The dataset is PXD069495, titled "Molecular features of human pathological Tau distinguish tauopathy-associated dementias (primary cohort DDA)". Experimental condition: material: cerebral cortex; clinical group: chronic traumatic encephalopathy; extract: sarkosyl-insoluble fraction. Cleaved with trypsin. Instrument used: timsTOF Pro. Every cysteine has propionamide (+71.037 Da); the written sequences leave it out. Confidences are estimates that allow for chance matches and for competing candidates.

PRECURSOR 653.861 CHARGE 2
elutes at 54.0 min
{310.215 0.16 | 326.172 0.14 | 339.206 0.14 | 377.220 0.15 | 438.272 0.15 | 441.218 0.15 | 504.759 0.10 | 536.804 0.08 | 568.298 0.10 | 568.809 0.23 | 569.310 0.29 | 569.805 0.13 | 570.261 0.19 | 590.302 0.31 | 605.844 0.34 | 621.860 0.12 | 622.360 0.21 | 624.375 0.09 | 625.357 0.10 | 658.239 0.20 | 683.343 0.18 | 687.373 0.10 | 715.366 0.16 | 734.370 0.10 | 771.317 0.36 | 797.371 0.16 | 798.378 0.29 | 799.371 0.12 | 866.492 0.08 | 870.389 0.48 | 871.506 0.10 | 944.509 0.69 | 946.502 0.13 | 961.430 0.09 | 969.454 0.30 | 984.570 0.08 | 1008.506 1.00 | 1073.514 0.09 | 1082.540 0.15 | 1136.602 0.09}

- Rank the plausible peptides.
  #1 GLKPLDIEFM(+15.99)K	99%

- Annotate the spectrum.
  441.218 [y3], 570.261 [y4], 683.343 [y5], 798.378 [y6], 1008.506 [y8], 504.759 [y8(2+)], 1136.602 [y9], 568.809 [y9(2+)], 625.357 [y10(2+)], 624.375 [b6], 866.492 [b8], 377.220 [y3-CH4SO], 734.370 [y6-CH4SO], 944.509 [y8-CH4SO], 536.804 [y9-CH4SO(2+)], 621.860 [p-CH4SO(2+)], 326.172 [PLD internal], 568.298 [PLDIE internal], 715.366 [PLDIEF internal], 569.310 [y9(2+) isotope]

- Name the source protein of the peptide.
  Septin-7 (SEPTIN7, Q16181), residues 171 to 181.